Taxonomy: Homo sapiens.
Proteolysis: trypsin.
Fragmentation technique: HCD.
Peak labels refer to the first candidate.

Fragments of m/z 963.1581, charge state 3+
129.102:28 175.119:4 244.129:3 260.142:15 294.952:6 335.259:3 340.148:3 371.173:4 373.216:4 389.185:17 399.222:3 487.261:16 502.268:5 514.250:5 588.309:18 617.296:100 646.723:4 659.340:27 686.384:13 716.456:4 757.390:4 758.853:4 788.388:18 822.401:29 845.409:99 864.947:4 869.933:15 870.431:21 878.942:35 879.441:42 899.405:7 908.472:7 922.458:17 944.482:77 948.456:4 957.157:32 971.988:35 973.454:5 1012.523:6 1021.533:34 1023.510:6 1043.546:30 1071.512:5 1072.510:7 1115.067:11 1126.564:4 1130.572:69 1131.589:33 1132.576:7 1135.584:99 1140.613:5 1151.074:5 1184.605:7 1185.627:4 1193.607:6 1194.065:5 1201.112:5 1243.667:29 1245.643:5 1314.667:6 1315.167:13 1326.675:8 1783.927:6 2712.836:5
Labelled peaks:
y(1) +R	175.119
y(3) +PT	373.216
y(5) +GG	487.261
y(6) +T	588.309
y(7) +A	659.340
y(8) +E	788.388
y(9) +G	845.409
y(10) +V	944.482
y(11) +V	1043.546
y(12) +S	1130.572
y(13) +L	1243.667
y(14)++ +K	686.384
y(18)++	908.472
y(22)++	1135.584
b(2) +MK	260.142
b(3) +E	389.185
b(4) +L	502.268
b(5) +D	617.296
b(9)	1071.512
b(10) +I	1184.605
b(14)++	822.401
b(15)++ +L	878.942
b(16)++ +S	922.458
b(17)++ +V	971.988
b(18)++ +V	1021.533
b(3)-H2O	371.173
b(15)-H2O++	869.933
b(15)-NH3++	870.431
b(18)-H2O++	1012.523
int(DK)	244.129
b(15)++ isotope	879.441
b(9) isotope	1072.510
Putative peptide: MKELDPKNDISEDKLSVVGEATGGPTR selected as M+1 (0.90)
Theoretical neutral mass: 2885.4441 Da
Intensity explained: 78%
Bonds covered: 18 of 26
Protein match: Endothelial zinc finger protein induced by tumor necrosis factor alpha (ZNF71, Q9NQZ8)
Protein positions: 1-27
Organism: Homo sapiens
Observed mass: 2886.452 Da (M+1 peak)